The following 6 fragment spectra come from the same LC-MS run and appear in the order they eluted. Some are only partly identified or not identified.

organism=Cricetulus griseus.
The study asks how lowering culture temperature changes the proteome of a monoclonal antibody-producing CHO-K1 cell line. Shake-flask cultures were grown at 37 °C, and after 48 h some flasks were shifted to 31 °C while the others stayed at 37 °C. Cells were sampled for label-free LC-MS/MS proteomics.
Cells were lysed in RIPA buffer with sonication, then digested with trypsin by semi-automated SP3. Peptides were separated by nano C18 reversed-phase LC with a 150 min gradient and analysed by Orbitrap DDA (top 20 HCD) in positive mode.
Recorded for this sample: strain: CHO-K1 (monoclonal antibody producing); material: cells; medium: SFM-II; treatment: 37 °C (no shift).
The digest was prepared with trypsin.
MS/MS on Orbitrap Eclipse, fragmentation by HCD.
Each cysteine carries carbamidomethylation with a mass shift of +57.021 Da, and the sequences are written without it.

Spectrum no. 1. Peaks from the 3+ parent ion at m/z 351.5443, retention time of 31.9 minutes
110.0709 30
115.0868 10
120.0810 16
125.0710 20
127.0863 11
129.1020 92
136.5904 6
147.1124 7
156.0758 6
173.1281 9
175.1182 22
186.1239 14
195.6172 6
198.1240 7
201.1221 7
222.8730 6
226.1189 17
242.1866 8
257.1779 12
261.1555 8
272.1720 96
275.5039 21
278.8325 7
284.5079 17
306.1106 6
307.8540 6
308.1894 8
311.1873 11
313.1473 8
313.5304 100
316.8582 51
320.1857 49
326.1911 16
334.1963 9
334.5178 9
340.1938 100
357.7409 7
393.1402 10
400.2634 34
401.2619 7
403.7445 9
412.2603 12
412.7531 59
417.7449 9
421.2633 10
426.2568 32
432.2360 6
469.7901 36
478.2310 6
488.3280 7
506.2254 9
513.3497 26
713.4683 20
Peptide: NPQSILKPR (confidence 99%)
PTMs: none
Chemical formula: C46H81N15O13
Calculated monoisotopic mass: 1051.6138 Da
Protein: Ubiquinol-cytochrome-c reductase complex assembly factor 1 isoform X3 (LOC100754679, A0A9J7G822)
Peak annotations:
175.1182: y1
272.1720: y2
136.5904: y2²⁺
400.2634: y3
513.3497: y4
257.1779: y4²⁺
713.4683: y6
421.2633: y7²⁺
469.7901: y8²⁺
313.5304: y8³⁺
412.2603: y7-H2O²⁺
412.7531: y7-NH3²⁺
313.1473: PQS internal

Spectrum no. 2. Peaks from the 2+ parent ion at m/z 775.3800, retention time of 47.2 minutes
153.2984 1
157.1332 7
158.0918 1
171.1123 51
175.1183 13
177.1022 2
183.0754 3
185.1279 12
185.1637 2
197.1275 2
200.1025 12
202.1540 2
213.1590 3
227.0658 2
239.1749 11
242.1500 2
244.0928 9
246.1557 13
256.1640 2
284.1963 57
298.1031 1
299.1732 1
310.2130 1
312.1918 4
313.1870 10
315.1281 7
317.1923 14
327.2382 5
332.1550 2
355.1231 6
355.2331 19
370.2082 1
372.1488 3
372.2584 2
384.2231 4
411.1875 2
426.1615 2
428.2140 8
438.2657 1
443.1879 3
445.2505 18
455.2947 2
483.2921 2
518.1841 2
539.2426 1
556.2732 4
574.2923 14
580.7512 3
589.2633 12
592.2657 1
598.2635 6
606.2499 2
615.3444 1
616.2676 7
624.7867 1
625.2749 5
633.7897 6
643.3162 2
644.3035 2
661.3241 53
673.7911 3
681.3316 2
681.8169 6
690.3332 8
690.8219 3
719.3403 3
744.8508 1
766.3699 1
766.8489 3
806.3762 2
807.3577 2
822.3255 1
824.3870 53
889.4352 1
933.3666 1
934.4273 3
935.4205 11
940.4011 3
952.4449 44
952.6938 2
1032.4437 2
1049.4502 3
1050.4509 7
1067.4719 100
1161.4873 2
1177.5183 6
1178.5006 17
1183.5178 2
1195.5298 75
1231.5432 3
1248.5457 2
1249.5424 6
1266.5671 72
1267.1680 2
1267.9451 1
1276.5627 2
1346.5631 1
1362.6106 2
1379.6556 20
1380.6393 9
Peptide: AVLAQDQYSEQAAR (confidence 99%)
PTMs: none
Chemical formula: C65H104N20O24
Calculated monoisotopic mass: 1548.7532 Da
Peak annotations:
175.1183: y1
246.1557: y2
317.1923: y3
445.2505: y4
574.2923: y5
661.3241: y6
824.3870: y7
952.4449: y8
1067.4719: y9
1195.5298: y10
598.2635: y10²⁺
1266.5671: y11
633.7897: y11²⁺
1379.6556: y12
690.3332: y12²⁺
171.1123: b2
284.1963: b3
355.2331: b4
483.2921: b5
889.4352: b8
158.0918: y1-NH3
643.3162: y6-H2O
644.3035: y6-NH3
806.3762: y7-H2O
807.3577: y7-NH3
934.4273: y8-H2O
935.4205: y8-NH3
1050.4509: y9-NH3
1177.5183: y10-H2O
1178.5006: y10-NH3
589.2633: y10-H2O²⁺
1248.5457: y11-H2O
1249.5424: y11-NH3
624.7867: y11-H2O²⁺
625.2749: y11-NH3²⁺
681.8169: y12-NH3²⁺
327.2382: a4
455.2947: a5
766.3699: p-H2O²⁺
157.1332: LA-CO internal
185.1279: LA internal
185.1637: VL-CO internal
200.1025: AQ internal
213.1590: VL internal
244.0928: QD internal
313.1870: LAQ internal
315.1281: AQD internal
372.1488: QDQ internal
428.2140: LAQD internal
443.1879: AQDQ internal

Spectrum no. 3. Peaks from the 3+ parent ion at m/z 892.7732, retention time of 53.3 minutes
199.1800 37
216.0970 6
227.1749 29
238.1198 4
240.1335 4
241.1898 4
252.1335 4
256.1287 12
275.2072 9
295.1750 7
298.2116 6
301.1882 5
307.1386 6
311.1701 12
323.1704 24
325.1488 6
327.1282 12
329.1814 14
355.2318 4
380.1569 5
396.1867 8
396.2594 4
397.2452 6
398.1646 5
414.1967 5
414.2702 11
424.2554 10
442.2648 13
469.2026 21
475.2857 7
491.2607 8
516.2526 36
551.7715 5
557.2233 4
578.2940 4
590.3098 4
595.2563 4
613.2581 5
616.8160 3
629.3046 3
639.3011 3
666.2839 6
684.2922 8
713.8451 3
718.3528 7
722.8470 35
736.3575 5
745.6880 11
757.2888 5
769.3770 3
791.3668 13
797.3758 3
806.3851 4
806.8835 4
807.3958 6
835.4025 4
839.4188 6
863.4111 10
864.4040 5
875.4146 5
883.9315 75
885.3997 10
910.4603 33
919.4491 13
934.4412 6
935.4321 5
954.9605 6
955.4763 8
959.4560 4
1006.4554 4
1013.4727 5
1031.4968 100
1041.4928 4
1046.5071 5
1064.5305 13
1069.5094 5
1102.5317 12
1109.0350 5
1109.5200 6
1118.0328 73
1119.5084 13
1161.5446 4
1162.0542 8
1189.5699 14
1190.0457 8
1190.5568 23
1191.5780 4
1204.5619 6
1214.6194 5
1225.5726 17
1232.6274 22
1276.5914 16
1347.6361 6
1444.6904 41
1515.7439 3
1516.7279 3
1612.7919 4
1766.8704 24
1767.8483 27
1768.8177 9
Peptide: SSTPRAPAAPAGPAAVPSEGSGGSTPGWR (confidence 60%)
Peak annotations:
1444.6904: y15
722.8470: y15²⁺
1515.7439: y16
1612.7919: y17
806.8835: y17²⁺
835.4025: y18²⁺
919.4491: y20²⁺
954.9605: y21²⁺
1064.5305: b12
1232.6274: b14
616.8160: b14²⁺
713.8451: y15-H2O²⁺
1214.6194: b14-H2O

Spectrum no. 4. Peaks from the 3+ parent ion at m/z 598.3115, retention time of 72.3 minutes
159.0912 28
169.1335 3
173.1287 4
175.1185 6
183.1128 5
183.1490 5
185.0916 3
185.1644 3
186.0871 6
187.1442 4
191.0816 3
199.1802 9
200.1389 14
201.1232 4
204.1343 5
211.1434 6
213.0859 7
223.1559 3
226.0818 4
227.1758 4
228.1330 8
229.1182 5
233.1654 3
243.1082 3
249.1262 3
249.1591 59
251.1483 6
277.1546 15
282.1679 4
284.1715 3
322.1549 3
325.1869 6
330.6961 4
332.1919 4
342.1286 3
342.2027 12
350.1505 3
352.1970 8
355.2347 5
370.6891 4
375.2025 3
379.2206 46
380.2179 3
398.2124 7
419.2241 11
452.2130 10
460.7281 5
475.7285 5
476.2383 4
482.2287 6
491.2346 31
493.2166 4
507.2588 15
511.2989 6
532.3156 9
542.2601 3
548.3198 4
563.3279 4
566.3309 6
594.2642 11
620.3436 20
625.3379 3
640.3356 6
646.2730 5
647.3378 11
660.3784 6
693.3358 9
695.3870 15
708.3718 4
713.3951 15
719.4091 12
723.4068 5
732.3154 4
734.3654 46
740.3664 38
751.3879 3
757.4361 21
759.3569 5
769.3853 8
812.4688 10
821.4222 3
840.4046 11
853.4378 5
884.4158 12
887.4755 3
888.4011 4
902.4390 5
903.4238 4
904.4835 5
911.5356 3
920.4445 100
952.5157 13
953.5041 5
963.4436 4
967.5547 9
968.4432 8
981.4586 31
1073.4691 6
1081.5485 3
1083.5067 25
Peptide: TIHLTFVPDEEIGGHK (confidence 99%)
PTMs: none
Chemical formula: C81H125N21O25
Calculated monoisotopic mass: 1791.9155 Da
Peak annotations:
284.1715: y2
398.2124: y4
511.2989: y5
640.3356: y6
769.3853: y7
884.4158: y8
981.4586: y9
491.2346: y9²⁺
352.1970: b3
566.3309: b5
713.3951: b6
812.4688: b7
751.3879: y7-H2O
963.4436: y9-H2O
482.2287: y9-H2O²⁺
548.3198: b5-H2O
695.3870: b6-H2O
187.1442: a2
Likely also present: LLQFVTGTCR (2+, m/z 597.82): y1 175.1185, b2 227.1758, b3 355.2347, y4 493.2166, y5 594.2642, y6 693.3358, y7 840.4046, y9 1081.5485

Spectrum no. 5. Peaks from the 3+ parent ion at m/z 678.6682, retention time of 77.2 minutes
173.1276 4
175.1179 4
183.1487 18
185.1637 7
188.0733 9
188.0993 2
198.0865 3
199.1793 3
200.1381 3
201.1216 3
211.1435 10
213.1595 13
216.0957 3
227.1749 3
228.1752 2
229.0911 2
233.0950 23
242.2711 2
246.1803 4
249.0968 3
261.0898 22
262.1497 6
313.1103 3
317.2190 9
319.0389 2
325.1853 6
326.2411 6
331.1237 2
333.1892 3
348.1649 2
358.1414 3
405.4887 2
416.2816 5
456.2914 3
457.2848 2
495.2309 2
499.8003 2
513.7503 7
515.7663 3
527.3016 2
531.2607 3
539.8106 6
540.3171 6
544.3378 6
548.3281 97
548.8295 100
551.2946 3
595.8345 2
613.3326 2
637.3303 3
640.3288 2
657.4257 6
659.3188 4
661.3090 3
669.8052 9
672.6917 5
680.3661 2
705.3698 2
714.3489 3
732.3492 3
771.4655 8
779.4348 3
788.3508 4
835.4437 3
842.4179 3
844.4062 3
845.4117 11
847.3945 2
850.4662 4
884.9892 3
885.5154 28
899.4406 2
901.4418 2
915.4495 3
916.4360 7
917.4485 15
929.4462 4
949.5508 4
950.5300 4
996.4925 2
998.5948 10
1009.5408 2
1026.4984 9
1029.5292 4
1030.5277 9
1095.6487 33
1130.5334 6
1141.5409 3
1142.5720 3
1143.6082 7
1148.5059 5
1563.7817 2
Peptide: TVLVASDTVSCLEQGNNAR (confidence 90%)
PTMs: only the fixed ones
Chemical formula: C82H140N26O32S
Calculated monoisotopic mass: 2032.9848 Da
Peak annotations:
175.1179: y1
531.2607: y5
659.3188: y6
901.4418: y8
1148.5059: y10
201.1216: b2
173.1276: a2
Likely also present: MEPLNNLQVAVK (2+, m/z 678.37): y2 246.1803, b2 261.0898, y3 317.2190, b3 358.1414, y4 416.2816, y6 657.4257, y7 771.4655, y8 885.5154, y9 998.5948, y10 1095.6487

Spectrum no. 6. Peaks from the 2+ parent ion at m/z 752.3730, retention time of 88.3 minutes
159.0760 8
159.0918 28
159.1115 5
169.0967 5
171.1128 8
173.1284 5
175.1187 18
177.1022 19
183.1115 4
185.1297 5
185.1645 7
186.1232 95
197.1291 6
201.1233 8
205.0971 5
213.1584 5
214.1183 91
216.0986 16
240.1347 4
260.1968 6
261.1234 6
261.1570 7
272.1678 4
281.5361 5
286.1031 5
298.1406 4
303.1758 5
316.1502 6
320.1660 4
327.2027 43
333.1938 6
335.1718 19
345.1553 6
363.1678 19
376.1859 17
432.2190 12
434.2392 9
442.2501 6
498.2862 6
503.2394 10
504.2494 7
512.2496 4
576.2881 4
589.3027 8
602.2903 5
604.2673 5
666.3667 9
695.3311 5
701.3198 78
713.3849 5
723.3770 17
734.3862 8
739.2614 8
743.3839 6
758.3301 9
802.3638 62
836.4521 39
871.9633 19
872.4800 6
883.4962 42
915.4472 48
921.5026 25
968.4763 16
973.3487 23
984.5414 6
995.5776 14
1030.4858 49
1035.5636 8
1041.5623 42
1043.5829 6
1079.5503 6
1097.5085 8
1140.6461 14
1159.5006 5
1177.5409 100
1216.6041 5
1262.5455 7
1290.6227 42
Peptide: NVIFDITPGDEAGR (confidence 99%)
PTMs: none
Chemical formula: C65H102N18O23
Calculated monoisotopic mass: 1502.7365 Da
Protein: Ras GTPase-activating-like protein IQGAP3 isoform X1 (Iqgap3, A0A9J7J4X4)
Peak annotations:
175.1187: y1
303.1758: y3
432.2190: y4
604.2673: y6
701.3198: y7
802.3638: y8
915.4472: y9
1030.4858: y10
1177.5409: y11
1290.6227: y12
214.1183: b2
327.2027: b3
589.3027: b5
186.1232: a2
743.3839: p-H2O²⁺
185.1645: VI-CO internal
213.1584: VI internal
261.1570: IF internal
376.1859: IFD internal